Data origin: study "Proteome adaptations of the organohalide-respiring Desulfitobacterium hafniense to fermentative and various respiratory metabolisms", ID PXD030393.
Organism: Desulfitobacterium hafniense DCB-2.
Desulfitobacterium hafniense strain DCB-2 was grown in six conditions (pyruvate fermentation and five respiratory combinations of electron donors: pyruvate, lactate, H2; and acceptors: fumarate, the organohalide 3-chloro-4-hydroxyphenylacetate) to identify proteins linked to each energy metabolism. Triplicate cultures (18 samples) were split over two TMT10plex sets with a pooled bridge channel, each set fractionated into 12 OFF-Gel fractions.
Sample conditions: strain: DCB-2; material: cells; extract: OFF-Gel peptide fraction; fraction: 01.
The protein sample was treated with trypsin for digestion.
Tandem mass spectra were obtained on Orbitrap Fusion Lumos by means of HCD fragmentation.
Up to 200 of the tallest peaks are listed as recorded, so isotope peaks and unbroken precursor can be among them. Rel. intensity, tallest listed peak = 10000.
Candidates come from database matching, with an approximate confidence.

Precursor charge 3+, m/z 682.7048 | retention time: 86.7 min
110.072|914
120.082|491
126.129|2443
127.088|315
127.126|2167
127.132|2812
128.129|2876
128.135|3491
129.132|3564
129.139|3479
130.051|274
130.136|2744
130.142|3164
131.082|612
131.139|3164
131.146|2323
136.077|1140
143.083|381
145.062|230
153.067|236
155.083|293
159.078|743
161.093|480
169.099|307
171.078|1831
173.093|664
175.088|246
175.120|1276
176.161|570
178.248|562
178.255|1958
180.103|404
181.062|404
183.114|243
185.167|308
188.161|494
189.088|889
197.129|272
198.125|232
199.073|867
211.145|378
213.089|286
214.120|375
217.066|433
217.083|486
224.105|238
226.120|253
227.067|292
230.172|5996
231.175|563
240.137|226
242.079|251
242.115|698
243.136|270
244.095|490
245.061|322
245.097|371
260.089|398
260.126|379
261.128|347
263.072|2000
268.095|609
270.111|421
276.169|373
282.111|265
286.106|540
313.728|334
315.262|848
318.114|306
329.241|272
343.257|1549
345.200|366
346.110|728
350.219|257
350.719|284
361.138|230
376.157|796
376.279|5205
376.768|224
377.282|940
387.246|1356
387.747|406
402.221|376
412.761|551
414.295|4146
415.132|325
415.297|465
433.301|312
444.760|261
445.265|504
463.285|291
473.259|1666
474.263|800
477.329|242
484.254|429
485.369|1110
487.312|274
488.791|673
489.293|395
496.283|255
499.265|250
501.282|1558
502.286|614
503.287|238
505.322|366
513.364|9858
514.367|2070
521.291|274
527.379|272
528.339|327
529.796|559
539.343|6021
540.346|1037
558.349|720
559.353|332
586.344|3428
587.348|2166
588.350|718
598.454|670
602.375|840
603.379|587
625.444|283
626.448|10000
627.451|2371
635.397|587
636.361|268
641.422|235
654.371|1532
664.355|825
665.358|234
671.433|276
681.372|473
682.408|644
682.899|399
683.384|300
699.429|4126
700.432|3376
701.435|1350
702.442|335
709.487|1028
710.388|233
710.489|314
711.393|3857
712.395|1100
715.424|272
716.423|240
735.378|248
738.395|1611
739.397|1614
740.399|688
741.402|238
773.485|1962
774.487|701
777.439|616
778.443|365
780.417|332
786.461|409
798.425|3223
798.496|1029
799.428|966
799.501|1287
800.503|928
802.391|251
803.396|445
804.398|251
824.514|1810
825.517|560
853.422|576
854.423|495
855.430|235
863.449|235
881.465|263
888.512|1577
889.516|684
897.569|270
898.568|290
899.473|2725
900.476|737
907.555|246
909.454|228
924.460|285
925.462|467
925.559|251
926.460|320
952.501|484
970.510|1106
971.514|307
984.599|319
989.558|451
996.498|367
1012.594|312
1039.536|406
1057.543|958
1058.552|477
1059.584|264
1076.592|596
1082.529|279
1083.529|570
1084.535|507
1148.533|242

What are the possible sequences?
1. [TMT6plex]-IAVIM[Oxidation]DTSATSGDYK[TMT6plex] | 99%

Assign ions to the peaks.
m/z 626.448: b4
m/z 513.364: b3
m/z 539.343: y2
m/z 230.172: intact tag
m/z 376.279: y1
m/z 414.295: b2
m/z 711.393: y4
m/z 129.132: reporter ion
m/z 128.135: reporter ion
m/z 129.139: reporter ion
m/z 798.425: y5
m/z 130.142: reporter ion
m/z 131.139: reporter ion
m/z 128.129: reporter ion
m/z 127.132: reporter ion
m/z 130.136: reporter ion
m/z 899.473: y6
m/z 126.129: reporter ion
m/z 627.451: b4 isotope
m/z 131.146: reporter ion
m/z 127.126: reporter ion
m/z 514.367: b3 isotope
m/z 263.072: internal M[Oxidation]D
m/z 773.485: b5
m/z 171.078: internal TS-H2O
m/z 824.514: b6-CH4SO
m/z 888.512: b6
m/z 343.257: b1
m/z 654.371: y3
m/z 136.077: imm Y
m/z 485.369: a3
m/z 970.510: y7
m/z 712.395: y4 isotope
m/z 540.346: y2 isotope
m/z 709.487: b5-CH4SO
m/z 799.428: y5 isotope
m/z 1057.543: y8
m/z 377.282: y1 isotope
m/z 189.088: internal TS
m/z 199.073: internal DT-H2O
m/z 315.262: a1
m/z 376.157: internal IM[Oxidation]D
m/z 159.078: internal SA
m/z 900.476: y6 isotope
m/z 774.487: b5 isotope
m/z 242.115: internal TSA-H2O
m/z 889.516: b6 isotope
m/z 598.454: a4
m/z 173.093: internal AT
m/z 131.082: internal SA-CO
m/z 1076.592: b8
m/z 231.175: intact tag isotope
m/z 825.517: b6-CH4SO isotope
m/z 217.083: internal DT
m/z 952.501: y7-H2O
m/z 161.093: internal TS-CO
m/z 1058.552: y8 isotope
m/z 415.297: b2 isotope
m/z 989.558: b7
m/z 1039.536: y8-H2O
m/z 260.089: internal SGD
m/z 260.126: internal TSA
m/z 261.128: internal IM[Oxidation]
m/z 780.417: y5-H2O
m/z 710.489: b5-CH4SO isotope
m/z 1012.594: b8-CH4SO
m/z 971.514: y7 isotope
m/z 155.083: internal AT-H2O
m/z 636.361: y3-H2O
m/z 881.465: y6-H2O
m/z 242.079: internal SGD-H2O
m/z 925.559: b7-CH4SO
m/z 361.138: internal TSGD
m/z 145.062: internal SG

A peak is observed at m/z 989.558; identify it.
That's b7 at m/z 989.558, in other words the first 7 residues (IAVIMDT), charge 1+.